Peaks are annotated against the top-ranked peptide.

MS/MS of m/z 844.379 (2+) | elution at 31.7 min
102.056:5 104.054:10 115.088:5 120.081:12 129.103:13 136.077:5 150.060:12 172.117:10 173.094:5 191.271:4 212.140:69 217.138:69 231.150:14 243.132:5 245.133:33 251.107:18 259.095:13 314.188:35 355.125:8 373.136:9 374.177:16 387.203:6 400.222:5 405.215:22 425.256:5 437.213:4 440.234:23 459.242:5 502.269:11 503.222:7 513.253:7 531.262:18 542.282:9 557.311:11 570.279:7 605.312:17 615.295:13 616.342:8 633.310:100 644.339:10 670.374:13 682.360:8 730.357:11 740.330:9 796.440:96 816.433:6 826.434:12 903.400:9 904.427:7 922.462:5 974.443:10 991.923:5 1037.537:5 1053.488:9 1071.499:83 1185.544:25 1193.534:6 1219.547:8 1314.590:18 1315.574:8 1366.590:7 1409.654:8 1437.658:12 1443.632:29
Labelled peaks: {"150.060": "y1 +M", "251.107": "y2 +T", "903.400": "y7", "974.443": "y8 +A", "1071.499": "y9 +P", "1185.544": "y10 +N", "1314.590": "y11 +E", "1443.632": "y12 +E", "245.133": "b2 +MI", "374.177": "b3 +E", "503.222": "b4 +E", "1219.547": "b10", "1437.658": "b12 +FA", "1053.488": "y9-18", "217.138": "a2", "1409.654": "a12", "355.125": "int(EEN-18)", "373.136": "int(EEN)", "102.056": "imm. E", "104.054": "imm. M", "120.081": "imm. F", "136.077": "imm. Y"}
Putative peptide: MIEENPAYRDFATM
Est. probability: 99%
Theoretical neutral mass: 1686.7382 Da
Backbone bonds with an ion: 9 of 13
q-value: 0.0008
Observed mass: 1686.743 Da
Specificity: one end was not made by the enzyme
Stretches of unproven order: M1-I2, Y8-D10, F11-A12

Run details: Sample species: Desulfofundulus sp. TPOSR. Experimental condition: strain: TPOSR (DSM 110707); genome: GCF_011393055.1; material: cells; treatment: methanol (20 mM) as electron donor; time: mid-exponential phase. Proteolytic enzyme: trypsin. Acquired on Orbitrap Exploris 480 with HCD.